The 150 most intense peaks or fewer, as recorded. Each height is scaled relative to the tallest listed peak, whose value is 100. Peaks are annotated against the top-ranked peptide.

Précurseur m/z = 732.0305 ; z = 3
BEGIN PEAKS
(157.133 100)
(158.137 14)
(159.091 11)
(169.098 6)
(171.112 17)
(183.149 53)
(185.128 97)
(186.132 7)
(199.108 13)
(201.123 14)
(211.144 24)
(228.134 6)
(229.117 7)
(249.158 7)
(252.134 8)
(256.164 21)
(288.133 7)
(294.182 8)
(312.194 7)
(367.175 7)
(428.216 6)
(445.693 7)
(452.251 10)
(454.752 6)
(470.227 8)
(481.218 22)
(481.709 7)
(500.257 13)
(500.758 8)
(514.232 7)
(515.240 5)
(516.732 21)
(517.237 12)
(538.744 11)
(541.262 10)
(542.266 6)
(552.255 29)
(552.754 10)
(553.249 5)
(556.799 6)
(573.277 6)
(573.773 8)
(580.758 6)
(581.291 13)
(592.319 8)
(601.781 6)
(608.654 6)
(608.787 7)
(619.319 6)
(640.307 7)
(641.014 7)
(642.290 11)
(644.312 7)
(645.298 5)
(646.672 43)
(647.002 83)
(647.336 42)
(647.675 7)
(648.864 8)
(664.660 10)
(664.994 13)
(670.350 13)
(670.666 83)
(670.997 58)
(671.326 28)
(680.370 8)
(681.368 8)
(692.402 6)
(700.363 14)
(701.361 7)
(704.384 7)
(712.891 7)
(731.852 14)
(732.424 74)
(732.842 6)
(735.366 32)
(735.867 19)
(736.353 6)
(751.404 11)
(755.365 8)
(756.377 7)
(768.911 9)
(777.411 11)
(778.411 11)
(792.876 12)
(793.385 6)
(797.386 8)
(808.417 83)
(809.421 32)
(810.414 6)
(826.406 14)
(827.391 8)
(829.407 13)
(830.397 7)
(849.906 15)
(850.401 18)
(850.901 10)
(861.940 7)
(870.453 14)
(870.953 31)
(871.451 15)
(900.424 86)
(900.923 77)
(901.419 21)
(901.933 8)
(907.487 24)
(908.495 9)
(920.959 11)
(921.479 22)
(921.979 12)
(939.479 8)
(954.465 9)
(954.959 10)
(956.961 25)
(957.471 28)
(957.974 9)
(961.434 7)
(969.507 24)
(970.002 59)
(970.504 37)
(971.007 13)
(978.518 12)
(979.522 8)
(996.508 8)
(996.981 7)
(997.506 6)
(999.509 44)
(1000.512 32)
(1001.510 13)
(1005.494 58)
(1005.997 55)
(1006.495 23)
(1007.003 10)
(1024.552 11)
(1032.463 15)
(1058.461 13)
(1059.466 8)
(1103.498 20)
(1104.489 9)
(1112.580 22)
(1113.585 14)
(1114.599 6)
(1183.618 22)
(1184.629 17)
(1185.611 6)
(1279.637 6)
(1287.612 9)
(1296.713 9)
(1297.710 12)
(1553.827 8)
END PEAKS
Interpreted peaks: [(157.133, "a2"), (158.137, "a2 13C"), (185.128, "b2"), (186.132, "b2 13C"), (228.134, "int(AVG)"), (294.182, "y2"), (312.194, "int(PIT)"), (452.251, "y4"), (541.262, "int(PITND)"), (542.266, "int(PITND) 13C"), (581.291, "y5"), (670.666, "y20^3"), (670.997, "y20^3 13C"), (671.326, "y20^3 13C2"), (680.370, "y6"), (735.366, "y15^2"), (735.867, "y15^2 13C"), (751.404, "y7"), (792.876, "y16^2"), (793.385, "y16^2 13C"), (808.417, "y8"), (809.421, "y8 13C"), (849.906, "y17^2"), (850.401, "y17^2 13C"), (850.901, "y17^2 13C2"), (900.424, "y18^2"), (900.923, "y18^2 13C"), (901.419, "y18^2 13C2"), (907.487, "y9"), (908.495, "y9 13C"), (956.961, "y19^2"), (957.471, "y19^2 13C"), (957.974, "y19^2 13C2"), (978.518, "y10"), (979.522, "y10 13C"), (996.981, "y20-NH3^2"), (1005.494, "y20^2"), (1005.997, "y20^2 13C"), (1006.495, "y20^2 13C2"), (1007.003, "y20^2 13C3"), (1287.612, "b13")]
Ranked matches: {"LAPITNDPTEAAAVGAVEASFK with a sodium ion in place of a proton (+21.982 Da) (unlocalised)": 0.90}
Precursor neutral mass: 2193.070 Da

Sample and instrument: organism=Cricetulus griseus. Recorded for this sample: strain: CHO-K1 (monoclonal antibody producing); material: cells; medium: SFM-II; treatment: temperature shift to 31 °C. The peptides come from proteins digested with trypsin. MS instrument: Orbitrap Eclipse | fragmentation: HCD.